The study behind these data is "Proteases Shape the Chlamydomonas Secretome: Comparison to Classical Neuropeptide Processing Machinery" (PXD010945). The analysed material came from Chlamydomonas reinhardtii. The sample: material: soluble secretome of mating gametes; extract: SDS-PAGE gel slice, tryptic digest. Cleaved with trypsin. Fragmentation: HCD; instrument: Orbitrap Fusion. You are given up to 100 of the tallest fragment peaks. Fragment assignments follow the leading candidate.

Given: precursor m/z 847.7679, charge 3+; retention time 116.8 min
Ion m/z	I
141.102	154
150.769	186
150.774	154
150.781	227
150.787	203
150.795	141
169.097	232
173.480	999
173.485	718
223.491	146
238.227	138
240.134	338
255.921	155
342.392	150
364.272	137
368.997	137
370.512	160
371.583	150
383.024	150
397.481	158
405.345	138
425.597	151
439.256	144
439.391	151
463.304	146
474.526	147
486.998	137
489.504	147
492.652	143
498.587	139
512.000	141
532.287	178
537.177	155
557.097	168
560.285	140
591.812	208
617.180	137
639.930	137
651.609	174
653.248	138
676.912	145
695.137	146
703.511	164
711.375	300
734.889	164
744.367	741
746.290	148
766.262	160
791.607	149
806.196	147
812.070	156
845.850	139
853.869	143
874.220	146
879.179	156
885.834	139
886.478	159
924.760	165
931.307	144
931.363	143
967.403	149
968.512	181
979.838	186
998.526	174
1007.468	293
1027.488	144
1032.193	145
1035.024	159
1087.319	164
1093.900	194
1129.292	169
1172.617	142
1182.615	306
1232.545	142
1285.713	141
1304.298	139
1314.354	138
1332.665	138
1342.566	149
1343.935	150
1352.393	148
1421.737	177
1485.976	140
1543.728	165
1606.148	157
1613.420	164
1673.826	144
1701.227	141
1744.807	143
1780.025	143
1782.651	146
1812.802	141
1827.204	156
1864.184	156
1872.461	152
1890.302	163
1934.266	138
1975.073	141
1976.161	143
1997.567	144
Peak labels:
* 240.134 = b3-H2O
* 532.287 = y5
* 591.812 = y11(2+)
* 711.375 = y14(2+)
* 744.367 = y7
* 1007.468 = b10
* 1182.615 = y11
* 1421.737 = y14
Best candidate: AVSTDAESFVIPAAPDLIPDGAWAK
Estimated confidence: tentative
Next best: none
Precursor neutral mass: 2540.282 Da